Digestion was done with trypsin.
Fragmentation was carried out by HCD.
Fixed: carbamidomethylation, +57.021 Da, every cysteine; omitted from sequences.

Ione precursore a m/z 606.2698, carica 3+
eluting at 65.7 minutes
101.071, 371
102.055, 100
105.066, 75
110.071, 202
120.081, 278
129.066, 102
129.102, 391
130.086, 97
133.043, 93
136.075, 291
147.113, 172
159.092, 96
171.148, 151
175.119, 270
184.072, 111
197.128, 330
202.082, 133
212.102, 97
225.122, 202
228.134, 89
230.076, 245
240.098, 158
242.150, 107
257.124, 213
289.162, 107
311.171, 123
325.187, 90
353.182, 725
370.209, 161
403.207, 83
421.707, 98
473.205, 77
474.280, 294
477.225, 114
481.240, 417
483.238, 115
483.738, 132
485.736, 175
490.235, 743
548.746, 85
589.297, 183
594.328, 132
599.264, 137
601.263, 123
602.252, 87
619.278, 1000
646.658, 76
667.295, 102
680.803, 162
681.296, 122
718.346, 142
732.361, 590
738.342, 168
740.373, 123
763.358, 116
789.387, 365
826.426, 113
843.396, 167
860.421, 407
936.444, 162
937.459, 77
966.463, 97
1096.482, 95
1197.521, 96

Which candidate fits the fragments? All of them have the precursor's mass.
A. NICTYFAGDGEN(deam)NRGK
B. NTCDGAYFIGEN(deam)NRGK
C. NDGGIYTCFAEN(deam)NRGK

Pick C, NDGGIYTCFAEN(deam)NRGK.

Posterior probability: 0.95
Alternative assignments: NDGGIYTCFAENN(deam)RGK (prob. 0.05)
Interpreted peaks, taking the likeliest candidate: 102.06 immonium E; 120.08 immonium F; 129.10 y1-H2O+; 130.09 y1-NH3+; 133.04 immonium C(cam); 136.08 immonium Y; 147.11 y1+; 202.08 a2+; 228.13 GGI internal; 230.08 b2+; 474.28 y4+; 548.75 y9++; 589.30 y5+; 599.26 y10++; 602.25 b6-H2O+; 680.80 y11++; 681.30 y11++ M+1; 718.35 y6+; 789.39 y7+; 936.44 y8+; 937.46 y8+ M+1; 1096.48 y9+; 1197.52 y10+